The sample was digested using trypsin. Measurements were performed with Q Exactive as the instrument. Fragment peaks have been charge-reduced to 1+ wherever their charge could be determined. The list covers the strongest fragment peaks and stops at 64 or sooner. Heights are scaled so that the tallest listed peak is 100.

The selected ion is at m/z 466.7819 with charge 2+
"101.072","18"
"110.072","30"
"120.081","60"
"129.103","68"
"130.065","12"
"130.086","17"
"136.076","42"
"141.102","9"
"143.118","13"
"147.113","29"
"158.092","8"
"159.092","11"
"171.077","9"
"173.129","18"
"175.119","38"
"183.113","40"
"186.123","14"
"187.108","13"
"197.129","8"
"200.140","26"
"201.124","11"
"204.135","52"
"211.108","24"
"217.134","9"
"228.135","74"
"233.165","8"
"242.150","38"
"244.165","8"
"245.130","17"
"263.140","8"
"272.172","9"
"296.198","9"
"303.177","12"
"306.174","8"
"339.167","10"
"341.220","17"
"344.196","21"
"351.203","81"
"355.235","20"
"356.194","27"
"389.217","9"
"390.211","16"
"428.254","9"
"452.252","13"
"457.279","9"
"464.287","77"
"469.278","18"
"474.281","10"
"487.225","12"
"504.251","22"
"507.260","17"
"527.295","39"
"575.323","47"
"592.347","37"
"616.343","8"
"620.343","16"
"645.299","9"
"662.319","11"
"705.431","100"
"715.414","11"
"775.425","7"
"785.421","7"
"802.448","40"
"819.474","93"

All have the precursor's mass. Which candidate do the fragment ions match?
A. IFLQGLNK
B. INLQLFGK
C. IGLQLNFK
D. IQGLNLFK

B, INLQLFGK. b and y ions matched to peaks: 2 for A, 10 for B, 2 for C and 3 for D.

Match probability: 0.99
Assigned peaks: 147.113 is y1 | 204.135 is y2 | 351.203 is y3 | 464.287 is y4 | 592.347 is y5 | 705.431 is y6 | 819.474 is y7 | 228.135 is b2 | 341.220 is b3 | 469.278 is b4 | 129.103 is y1-H2O | 130.086 is y1-NH3 | 186.123 is y2-H2O | 187.108 is y2-NH3 | 575.323 is y5-NH3 | 802.448 is y7-NH3 | 211.108 is b2-NH3 | 452.252 is b4-NH3 | 200.140 is a2 | 242.150 is int LQ | 355.235 is int LQL | 356.194 is int NLQ | 389.217 is int QLF | 101.072 is Imm-Q | 120.081 is Imm-F